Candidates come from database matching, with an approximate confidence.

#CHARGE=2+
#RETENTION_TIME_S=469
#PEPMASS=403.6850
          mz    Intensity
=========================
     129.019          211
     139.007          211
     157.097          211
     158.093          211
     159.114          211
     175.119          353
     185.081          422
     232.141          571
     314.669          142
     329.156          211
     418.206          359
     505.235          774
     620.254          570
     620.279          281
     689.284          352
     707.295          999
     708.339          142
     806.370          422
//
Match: VSDSGEGR (99%)
PTMs: none | Theoretical neutral mass: 805.3566 Da | Precursor error: -1.4 ppm | Explained intensity: 66% | Bonds covered: 6 of 7 | Observed mass: 805.355 Da | Residues whose order the peaks leave open: G5-E6
Marked peaks:
175.119,y1
232.141,y2
418.206,y4
505.235,y5
620.254,y6
707.295,y7
158.093,y1-NH3
689.284,y7-H2O
159.114,a2

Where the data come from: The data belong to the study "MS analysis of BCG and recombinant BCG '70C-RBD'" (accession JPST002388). Experimental condition: organism: Mycobacterium bovis BCG; medium: Sauton medium; extract: SDS-PAGE gel band, in-gel trypsin digest. Digestion of the proteins employed trypsin. Instrument of acquisition: TripleTOF 5600.